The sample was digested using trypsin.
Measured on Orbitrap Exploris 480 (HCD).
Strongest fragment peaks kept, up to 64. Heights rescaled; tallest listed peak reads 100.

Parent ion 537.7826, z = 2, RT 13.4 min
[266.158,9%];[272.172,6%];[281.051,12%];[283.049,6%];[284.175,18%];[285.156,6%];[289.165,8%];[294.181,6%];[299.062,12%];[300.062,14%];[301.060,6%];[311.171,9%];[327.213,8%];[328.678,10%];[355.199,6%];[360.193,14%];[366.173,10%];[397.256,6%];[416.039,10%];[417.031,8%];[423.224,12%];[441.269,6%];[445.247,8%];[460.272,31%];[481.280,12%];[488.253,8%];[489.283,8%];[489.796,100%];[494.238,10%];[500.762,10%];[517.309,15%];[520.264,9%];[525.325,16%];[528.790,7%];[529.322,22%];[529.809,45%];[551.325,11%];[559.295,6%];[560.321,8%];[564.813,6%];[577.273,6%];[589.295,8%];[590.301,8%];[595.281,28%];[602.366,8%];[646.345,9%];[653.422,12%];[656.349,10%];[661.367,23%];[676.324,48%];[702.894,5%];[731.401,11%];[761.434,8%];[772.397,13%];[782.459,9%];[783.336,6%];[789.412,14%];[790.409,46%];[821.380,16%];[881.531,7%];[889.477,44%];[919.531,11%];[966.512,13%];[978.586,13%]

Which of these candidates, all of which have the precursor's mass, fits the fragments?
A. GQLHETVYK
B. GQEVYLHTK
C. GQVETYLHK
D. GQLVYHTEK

GQVETYLHK, option C. Matched b and y ions: 2 for A, 4 for B, 8 for C and 2 for D.

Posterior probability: 99%
Assignments: 790.409 = y6; 889.477 = y7; 661.367 = y5; 284.175 = y2; 772.397 = y6-H2O; 500.762 = y8-NH3++; 445.247 = y7++; 560.321 = y4; 285.156 = b3; 397.256 = y3
Probably mixed in: DLHQTPELSNQEAK (3+), giving 494.238 = b4; 589.295 = y5; 595.281 = b5; 676.324 = y6; 789.412 = y7; 821.380 = b7